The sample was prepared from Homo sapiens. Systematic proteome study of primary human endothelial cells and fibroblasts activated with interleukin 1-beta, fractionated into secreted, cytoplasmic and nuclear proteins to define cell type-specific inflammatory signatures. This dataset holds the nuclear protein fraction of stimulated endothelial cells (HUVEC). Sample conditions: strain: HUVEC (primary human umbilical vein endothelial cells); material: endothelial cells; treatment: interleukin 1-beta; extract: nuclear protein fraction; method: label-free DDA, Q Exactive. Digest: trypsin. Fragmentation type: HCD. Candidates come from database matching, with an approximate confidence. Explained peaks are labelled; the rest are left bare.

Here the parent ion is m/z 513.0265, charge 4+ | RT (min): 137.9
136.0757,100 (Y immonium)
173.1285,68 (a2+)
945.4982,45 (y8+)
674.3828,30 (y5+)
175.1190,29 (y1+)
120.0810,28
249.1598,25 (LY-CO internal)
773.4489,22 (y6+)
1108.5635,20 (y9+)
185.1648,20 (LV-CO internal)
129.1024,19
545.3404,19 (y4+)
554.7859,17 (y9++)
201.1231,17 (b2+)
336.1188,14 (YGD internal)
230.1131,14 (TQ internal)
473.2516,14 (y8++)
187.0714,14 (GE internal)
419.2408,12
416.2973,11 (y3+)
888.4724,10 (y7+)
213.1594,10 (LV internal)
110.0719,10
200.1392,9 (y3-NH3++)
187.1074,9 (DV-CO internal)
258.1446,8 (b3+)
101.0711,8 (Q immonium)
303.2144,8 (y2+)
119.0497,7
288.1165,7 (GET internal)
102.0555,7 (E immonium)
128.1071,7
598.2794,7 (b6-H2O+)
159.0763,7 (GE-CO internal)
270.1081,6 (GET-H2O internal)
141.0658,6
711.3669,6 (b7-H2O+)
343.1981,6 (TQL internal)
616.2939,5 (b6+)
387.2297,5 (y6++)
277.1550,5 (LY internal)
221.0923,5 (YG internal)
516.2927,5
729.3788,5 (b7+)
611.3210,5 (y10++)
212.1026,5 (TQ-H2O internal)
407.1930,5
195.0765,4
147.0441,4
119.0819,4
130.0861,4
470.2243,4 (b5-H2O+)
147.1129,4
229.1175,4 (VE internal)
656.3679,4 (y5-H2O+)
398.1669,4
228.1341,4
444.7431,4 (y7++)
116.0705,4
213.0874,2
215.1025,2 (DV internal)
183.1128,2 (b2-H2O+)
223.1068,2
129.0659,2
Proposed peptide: SLGETQLVLYGDVEELKR
Estimated probability: 99%
Other candidates: -
Molecular formula: C90H149N23O31
Theoretical neutral mass: 2048.0790 Da
Mass error: -1.0 ppm
Protein's organism: Homo sapiens
Precursor neutral mass: 2048.077 Da